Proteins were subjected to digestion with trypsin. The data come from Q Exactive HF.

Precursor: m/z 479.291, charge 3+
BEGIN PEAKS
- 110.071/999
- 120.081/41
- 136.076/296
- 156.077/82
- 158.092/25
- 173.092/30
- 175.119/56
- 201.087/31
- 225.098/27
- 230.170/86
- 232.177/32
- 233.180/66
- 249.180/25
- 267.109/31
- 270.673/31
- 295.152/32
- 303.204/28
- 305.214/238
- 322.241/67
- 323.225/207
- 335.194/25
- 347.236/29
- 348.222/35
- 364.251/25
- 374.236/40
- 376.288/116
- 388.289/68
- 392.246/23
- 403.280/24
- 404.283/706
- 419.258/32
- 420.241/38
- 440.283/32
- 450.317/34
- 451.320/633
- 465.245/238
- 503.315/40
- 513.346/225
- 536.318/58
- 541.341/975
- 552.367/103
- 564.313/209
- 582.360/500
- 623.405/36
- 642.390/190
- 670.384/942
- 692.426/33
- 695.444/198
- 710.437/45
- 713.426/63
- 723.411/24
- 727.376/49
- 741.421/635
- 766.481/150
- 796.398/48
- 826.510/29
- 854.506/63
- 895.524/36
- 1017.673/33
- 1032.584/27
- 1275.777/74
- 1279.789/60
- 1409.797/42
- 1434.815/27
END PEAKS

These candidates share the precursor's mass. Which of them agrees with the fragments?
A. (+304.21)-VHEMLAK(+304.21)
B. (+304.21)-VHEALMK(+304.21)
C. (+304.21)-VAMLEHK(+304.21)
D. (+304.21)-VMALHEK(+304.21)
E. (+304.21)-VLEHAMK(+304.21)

The answer is B.

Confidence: very high
Peak annotations:
mz,ion
110.071,immonium H
173.092,internal-EA-CO
201.087,internal-EA
267.109,internal-HE
305.214,whole tag
348.222,y3++
376.288,a1+
404.283,b1+
451.320,y1+
513.346,a2+
541.341,b2+
582.360,y2+
642.390,a3+
670.384,b3+
695.444,y3+
713.426,a4+
723.411,b4-H2O+
741.421,b4+
766.481,y4+
826.510,a5+
854.506,b5+
895.524,y5+
1032.584,y6+